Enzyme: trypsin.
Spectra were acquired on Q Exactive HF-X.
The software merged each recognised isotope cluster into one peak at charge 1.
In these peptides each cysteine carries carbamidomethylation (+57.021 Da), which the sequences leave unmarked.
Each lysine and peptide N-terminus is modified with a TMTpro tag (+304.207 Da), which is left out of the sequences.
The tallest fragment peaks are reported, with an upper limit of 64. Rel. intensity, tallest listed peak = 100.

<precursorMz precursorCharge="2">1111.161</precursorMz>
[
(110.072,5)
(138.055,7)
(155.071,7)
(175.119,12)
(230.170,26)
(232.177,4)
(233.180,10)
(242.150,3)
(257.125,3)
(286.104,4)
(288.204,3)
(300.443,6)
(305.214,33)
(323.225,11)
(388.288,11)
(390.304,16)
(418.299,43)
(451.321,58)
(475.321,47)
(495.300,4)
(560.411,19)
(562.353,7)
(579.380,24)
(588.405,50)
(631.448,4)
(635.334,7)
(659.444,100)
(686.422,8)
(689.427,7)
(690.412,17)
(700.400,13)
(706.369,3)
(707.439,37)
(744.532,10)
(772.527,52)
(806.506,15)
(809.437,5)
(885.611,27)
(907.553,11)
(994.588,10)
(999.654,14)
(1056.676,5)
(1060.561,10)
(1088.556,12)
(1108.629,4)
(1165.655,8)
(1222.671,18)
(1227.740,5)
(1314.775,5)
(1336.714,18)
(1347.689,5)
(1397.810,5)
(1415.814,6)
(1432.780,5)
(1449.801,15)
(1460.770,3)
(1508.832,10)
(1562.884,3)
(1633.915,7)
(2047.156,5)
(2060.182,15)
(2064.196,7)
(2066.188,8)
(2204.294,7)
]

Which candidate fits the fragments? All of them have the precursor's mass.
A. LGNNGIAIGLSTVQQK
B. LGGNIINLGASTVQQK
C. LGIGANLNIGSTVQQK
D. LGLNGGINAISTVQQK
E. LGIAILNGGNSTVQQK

E, namely LGIAILNGGNSTVQQK.

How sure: 0.99
Annotated peaks: 451.321 [y1]; 579.380 [y2]; 707.439 [y3]; 806.506 [y4]; 907.553 [y5]; 994.588 [y6]; 1108.629 [y7]; 1165.655 [y8]; 1222.671 [y9]; 1336.714 [y10]; 1449.801 [y11]; 1562.884 [y12]; 1633.915 [y13]; 418.299 [b1]; 475.321 [b2]; 588.405 [b3]; 659.444 [b4]; 772.527 [b5]; 885.611 [b6]; 999.654 [b7]; 1056.676 [b8]; 1227.740 [b10]; 1314.775 [b11]; 1415.814 [b12]; 562.353 [y2-NH3]; 689.427 [y3-H2O]; 690.412 [y3-NH3]; 1432.780 [y11-NH3]; 1397.810 [b12-H2O]; 390.304 [a1]; 560.411 [a3]; 631.448 [a4]; 744.532 [a5]; 242.150 [GIA internal]; 257.125 [QQ internal]; 305.214 [tag ion]